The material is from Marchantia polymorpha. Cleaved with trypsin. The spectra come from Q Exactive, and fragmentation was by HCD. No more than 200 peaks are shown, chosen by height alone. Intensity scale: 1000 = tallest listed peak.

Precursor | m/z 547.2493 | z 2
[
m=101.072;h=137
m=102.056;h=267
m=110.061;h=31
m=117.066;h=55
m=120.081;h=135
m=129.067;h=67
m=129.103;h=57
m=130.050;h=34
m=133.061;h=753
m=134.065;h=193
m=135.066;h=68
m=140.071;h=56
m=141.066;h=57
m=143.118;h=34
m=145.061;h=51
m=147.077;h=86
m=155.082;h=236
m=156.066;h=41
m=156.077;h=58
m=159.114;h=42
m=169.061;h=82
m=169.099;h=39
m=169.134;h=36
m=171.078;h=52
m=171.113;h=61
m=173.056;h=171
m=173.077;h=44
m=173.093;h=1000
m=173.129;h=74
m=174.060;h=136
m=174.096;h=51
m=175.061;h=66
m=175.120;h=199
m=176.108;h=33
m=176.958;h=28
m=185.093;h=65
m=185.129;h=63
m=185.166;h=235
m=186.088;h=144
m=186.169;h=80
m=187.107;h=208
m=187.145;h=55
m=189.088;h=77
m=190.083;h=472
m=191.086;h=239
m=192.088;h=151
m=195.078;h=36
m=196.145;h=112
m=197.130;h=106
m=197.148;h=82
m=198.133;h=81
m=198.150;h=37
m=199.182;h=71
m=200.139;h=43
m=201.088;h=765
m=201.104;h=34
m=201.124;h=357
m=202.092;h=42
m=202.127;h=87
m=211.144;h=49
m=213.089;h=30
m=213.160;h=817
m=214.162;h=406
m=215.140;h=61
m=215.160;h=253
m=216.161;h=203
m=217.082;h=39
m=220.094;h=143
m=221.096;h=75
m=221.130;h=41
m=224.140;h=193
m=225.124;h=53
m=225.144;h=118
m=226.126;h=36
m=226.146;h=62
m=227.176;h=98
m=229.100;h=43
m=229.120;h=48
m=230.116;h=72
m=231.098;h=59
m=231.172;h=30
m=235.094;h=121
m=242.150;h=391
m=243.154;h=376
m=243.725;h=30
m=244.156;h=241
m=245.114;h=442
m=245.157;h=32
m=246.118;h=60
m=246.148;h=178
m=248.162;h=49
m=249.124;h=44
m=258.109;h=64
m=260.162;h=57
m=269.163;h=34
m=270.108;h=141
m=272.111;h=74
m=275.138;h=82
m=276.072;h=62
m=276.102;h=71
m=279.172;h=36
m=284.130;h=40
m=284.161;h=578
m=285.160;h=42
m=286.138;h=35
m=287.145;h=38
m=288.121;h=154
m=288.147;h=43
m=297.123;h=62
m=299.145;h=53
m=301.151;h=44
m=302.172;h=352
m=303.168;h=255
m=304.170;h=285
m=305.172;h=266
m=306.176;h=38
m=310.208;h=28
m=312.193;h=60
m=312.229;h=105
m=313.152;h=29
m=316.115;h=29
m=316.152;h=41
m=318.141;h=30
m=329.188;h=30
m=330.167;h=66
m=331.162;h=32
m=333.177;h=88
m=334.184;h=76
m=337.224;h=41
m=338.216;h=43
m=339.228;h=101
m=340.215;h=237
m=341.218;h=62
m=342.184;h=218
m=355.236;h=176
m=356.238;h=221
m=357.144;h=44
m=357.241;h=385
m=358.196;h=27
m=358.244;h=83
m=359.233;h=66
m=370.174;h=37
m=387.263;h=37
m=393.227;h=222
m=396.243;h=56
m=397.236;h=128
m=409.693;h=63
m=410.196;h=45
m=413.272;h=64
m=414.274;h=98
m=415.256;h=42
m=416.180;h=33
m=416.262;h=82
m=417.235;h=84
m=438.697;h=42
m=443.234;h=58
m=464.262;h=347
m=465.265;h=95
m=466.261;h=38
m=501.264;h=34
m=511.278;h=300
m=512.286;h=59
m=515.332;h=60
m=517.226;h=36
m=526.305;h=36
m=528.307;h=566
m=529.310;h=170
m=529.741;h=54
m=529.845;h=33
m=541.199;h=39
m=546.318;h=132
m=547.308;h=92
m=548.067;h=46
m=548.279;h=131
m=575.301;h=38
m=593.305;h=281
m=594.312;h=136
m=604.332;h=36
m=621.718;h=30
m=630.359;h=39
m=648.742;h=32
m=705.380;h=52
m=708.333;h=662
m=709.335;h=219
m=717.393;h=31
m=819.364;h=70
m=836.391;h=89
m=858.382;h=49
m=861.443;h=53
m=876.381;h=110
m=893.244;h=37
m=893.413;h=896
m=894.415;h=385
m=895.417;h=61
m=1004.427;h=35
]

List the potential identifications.
AEGQDEAFAR (0.99)

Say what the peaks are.
175.12 -> y1+, 393.23 -> y3+, 464.26 -> y4+, 593.31 -> y5+, 708.33 -> y6+, 836.39 -> y7+, 893.41 -> y8+, 201.09 -> b2+, 258.11 -> b3+, 575.30 -> y5-H2O+, 288.15 -> y5-H2O++, 819.36 -> y7-NH3+, 409.69 -> y7-H2O++, 876.38 -> y8-NH3+, 438.70 -> y8-NH3++, 173.09 -> a2+, 230.12 -> a3+, 316.12 -> int. DEA, 101.07 -> immonium Q, 102.06 -> immonium E, 120.08 -> immonium F, 174.10 -> a2+ 13C, 202.09 -> b2+ 13C, 410.20 -> y7-H2O++ 13C, 465.27 -> y4+ 13C, 594.31 -> y5+ 13C, 709.34 -> y6+ 13C, 894.42 -> y8+ 13C, 895.42 -> y8+ 13C2